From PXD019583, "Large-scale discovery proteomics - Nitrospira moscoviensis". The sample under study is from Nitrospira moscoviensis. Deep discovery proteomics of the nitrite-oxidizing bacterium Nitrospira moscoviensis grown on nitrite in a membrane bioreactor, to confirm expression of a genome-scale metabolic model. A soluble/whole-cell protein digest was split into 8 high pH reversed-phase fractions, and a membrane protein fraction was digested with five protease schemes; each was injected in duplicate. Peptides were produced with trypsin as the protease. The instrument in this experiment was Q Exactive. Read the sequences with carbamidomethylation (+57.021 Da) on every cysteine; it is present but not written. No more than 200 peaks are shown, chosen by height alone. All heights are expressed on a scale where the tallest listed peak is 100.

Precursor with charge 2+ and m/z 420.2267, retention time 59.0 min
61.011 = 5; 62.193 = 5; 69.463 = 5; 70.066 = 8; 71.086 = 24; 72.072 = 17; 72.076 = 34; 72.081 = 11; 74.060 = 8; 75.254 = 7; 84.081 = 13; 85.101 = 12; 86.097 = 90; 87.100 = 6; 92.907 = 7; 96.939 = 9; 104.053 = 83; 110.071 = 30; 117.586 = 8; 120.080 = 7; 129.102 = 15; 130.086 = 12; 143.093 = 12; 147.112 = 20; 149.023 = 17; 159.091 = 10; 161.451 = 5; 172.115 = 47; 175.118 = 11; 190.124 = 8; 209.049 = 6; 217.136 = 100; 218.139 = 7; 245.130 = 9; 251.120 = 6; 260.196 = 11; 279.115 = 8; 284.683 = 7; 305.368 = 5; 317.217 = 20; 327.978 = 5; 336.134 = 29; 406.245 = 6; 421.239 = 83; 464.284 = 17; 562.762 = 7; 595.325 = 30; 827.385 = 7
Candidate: MIMFGLK
ID confidence: 0.99
PTMs: none
Molecular formula: C39H66N8O8S2
Precursor error: -6.7 ppm
Share of listed intensity explained: 53%
Cleavages seen: 5 of 6
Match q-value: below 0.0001
Taxon: Nitrospira moscoviensis
Measured neutral mass: 838.439 Da
Order not fixed by the main ion series: M1-I2
Peak annotations: 147.112 (y1) | 260.196 (y2) | 317.217 (y3) | 464.284 (y4) | 595.325 (y5) | 245.130 (b2) | 129.102 (y1-H2O) | 130.086 (y1-NH3) | 217.136 (a2) | 251.120 (int(MF-CO)) | 279.115 (int(MF)) | 336.134 (int(MFG)) | 84.081 (imm K-NH3) | 86.097 (imm L/I) | 104.053 (imm M) | 120.080 (imm F) | 87.100 (imm L/I isotope) | 218.139 (a2 isotope)